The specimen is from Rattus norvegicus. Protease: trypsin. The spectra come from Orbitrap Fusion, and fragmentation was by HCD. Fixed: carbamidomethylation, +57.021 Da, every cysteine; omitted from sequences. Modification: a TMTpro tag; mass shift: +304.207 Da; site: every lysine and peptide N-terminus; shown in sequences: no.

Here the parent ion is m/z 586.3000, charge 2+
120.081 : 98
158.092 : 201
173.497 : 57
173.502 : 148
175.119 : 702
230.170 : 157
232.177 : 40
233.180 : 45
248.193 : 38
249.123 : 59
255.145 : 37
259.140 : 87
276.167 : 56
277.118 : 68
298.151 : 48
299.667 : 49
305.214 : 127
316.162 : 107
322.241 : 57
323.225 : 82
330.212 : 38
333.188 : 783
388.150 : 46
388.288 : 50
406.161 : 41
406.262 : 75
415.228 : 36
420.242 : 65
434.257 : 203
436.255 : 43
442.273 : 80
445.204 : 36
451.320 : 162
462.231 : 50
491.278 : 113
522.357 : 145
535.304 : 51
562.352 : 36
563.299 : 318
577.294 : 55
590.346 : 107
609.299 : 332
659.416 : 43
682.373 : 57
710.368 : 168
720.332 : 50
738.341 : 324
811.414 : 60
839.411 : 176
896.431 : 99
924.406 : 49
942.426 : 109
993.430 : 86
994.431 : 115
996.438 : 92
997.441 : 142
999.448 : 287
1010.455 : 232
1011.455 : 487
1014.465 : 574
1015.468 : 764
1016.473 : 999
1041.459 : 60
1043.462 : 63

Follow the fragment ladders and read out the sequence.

Neutral precursor mass: 1170.585 Da, from m/z 586.3000 at charge 2+.

With water plus a proton (19.018) as the starting point, the y ladder from the C-terminus reads:
y1 175.119: +156.101 = R
y2 276.167: +101.048 = T
y3 333.188: +57.021 = G
y4 462.231: +129.043 = E
y5 609.299: +147.068 = F
y6 738.341: +129.042 = E
Last y -> MH+ (whole peptide): 433.25 = E with the terminal +304.21

b ladder from the N-terminus, baseline proton = 1.007:
b1 434.257: +433.250 = E with the terminal +304.21
b2 563.299: +129.042 = E
b3 710.368: +147.069 = F
b4 839.411: +129.043 = E
b5 896.431: +57.020 = G
Remainder from the last b ion to MH+ minus water: 257.15 = a gap that may be R + T (this step gives no order)

The spectrum matches EEFEGTR, whose calculated mass is 1170.584 Da.

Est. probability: 99%
Annotated peaks: 333.188 -> y3; 175.119 -> y1; 609.299 -> y5; 738.341 -> y6; 563.299 -> b2; 434.257 -> b1; 158.092 -> y1-NH3; 839.411 -> b4; 710.368 -> b3; 305.214 -> intact tag; 316.162 -> y3-NH3; 896.431 -> b5; 120.081 -> Imm-F; 259.140 -> y2-NH3; 406.262 -> a1; 811.414 -> a4; 682.373 -> a3; 276.167 -> y2; 577.294 -> precursor-H2O++; 535.304 -> a2; 720.332 -> y6-H2O; 462.231 -> y4; 388.150 -> int EFE-H2O; 406.161 -> int EFE; 445.204 -> y4-NH3